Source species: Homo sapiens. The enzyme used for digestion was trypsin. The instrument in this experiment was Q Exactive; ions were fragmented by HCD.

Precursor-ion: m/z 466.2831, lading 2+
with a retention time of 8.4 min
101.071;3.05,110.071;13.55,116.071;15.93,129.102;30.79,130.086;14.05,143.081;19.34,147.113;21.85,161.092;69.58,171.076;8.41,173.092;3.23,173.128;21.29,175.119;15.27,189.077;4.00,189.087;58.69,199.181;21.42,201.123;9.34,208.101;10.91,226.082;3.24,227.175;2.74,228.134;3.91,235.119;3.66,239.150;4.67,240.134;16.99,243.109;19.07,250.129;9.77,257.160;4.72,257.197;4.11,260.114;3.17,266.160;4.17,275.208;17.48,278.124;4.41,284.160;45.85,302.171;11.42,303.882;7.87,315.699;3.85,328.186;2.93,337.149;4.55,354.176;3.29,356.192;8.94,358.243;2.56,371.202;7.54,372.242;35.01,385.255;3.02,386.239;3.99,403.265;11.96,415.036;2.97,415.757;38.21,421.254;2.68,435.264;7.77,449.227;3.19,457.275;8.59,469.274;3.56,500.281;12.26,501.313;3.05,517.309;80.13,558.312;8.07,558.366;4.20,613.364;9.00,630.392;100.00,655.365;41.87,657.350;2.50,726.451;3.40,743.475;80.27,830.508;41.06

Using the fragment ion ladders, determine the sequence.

The precursor ion (m/z 466.2831, charge 2+) has a neutral mass of 930.552 Da.

y-ion ladder, read starting at the C-terminus, from H2O plus a proton (19.018):
y1 147.113: +128.095 = K
y2 275.208: +128.095 = K
y3 403.265: +128.057 = Q
y4 517.309: +114.044 = N
y5 630.392: +113.083 = L/I
y6 743.475: +113.083 = L/I
y7 830.508: +87.033 = S
The last y ion falls 101.05 short of MH+, which corresponds to T

In the b series, reading runs from the N-terminus and begins at a proton (1.007):
b2 189.087: +188.080 = a gap that may be G + M, or S + T (this step gives no order)
b3 302.171: +113.084 = L/I
b ion 657.350: +355.179 = an unread stretch
Gap from the last b ion to MH+ - H2O: 256.20 = perhaps K + K

TSLINQKK matches; calculated mass 930.550 Da. Note that the steps do not separate L from I.

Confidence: very high, 99%
Peak labels: 101.07 -> Imm-Q, 129.10 -> y1-H2O, 130.09 -> y1-NH3, 147.11 -> y1, 161.09 -> a2, 171.08 -> b2-H2O, 173.13 -> internal-SL-CO, 189.09 -> b2, 199.18 -> internal-LI-CO, 201.12 -> internal-SL, 227.18 -> internal-LI, 228.13 -> internal-IN, 243.11 -> internal-NQ, 257.16 -> internal-QK, 257.20 -> y2-H2O, 275.21 -> y2, 284.16 -> b3-H2O, 302.17 -> b3, 315.70 -> y5++, 356.19 -> internal-INQ, 371.20 -> internal-NQK, 372.24 -> y6++, 385.26 -> y3-H2O, 386.24 -> y3-NH3, 403.27 -> y3, 415.76 -> y7++, 457.28 -> p-H2O++, 469.27 -> internal-LINQ, 500.28 -> y4-NH3, 517.31 -> y4, 613.36 -> y5-NH3, 630.39 -> y5, 657.35 -> b6, 726.45 -> y6-NH3, 743.48 -> y6, 830.51 -> y7